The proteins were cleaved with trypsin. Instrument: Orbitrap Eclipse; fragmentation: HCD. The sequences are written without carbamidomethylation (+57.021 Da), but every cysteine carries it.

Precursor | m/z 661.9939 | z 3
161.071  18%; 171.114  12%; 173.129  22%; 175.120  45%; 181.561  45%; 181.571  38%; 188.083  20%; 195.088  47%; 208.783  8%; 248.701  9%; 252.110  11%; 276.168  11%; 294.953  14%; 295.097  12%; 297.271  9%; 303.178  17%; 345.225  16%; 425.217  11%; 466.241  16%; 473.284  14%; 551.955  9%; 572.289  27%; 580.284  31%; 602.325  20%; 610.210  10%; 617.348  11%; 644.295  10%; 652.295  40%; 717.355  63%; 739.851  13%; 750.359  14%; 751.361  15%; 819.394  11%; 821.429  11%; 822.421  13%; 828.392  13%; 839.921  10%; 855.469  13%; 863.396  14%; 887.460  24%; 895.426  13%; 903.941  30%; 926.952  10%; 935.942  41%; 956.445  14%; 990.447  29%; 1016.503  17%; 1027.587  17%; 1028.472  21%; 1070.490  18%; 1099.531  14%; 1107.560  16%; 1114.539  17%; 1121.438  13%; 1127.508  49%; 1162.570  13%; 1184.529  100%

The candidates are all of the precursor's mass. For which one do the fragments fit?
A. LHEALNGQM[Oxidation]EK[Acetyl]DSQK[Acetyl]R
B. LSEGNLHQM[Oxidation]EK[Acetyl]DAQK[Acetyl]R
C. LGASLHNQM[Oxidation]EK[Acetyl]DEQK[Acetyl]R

LGASLHNQM[Oxidation]EK[Acetyl]DEQK[Acetyl]R, choice C. The number of matched b and y ions is 4 for A, 5 for B and 11 for C.

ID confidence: 0.90
Peak annotations: y5 = 717.355, y1 = 175.120, y15 2+ = 935.942, y15-CH4SO 2+ = 903.941, y6 = 887.460, y4 = 602.325, y7 = 1016.503, y2 = 345.225, y13-NH3 2+ = 863.396, y3 = 473.284, y12 2+ = 828.392, b2 = 171.114, y12-H2O 2+ = 819.394, b8 = 821.429